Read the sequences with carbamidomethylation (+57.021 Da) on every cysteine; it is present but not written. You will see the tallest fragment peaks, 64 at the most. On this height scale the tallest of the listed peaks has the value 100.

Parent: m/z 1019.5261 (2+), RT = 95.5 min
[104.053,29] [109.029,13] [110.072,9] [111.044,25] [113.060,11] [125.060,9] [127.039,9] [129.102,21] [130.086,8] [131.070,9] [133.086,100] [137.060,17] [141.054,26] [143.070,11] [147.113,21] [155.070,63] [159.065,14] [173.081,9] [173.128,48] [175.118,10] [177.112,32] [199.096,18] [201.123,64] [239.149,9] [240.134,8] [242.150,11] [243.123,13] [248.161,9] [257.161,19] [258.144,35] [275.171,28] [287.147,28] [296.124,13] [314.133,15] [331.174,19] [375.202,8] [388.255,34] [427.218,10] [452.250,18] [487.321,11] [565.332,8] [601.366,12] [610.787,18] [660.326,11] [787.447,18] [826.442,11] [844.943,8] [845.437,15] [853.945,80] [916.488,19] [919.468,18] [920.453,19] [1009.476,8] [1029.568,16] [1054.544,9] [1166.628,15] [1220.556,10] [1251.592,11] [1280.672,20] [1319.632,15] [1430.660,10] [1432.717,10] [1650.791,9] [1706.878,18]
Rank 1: SLMPSEINHLEWNVLQK 99%
PTMs: none
Elemental formula: C91H144N24O27S
Matched intensity: 51%
Peak annotations: 104.053 imm. M, 110.072 imm. H, 129.102 y1-H2O, 130.086 y1-NH3, 147.113 y1, 173.128 a2, 201.123 b2, 242.150 int. LQ, 257.161 y2-H2O, 258.144 y2-NH3, 275.171 y2, 296.124 int. PSE-H2O, 314.133 int. PSE, 388.255 y3, 427.218 int. PSEI, 487.321 y4, 601.366 y5, 787.447 y6, 844.943 y14-H2O++, 845.437 y14-NH3++, 853.945 y14++, 916.488 y7, 919.468 y15++, 1009.476 b9, 1029.568 y8, 1166.628 y9, 1251.592 b11, 1280.672 y10, 1650.791 b14, 1706.878 y14

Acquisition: Sample organism: Homo sapiens. Experimental condition: material: ejaculated spermatozoa. Protease for the digest: trypsin. Fragmentation type: HCD.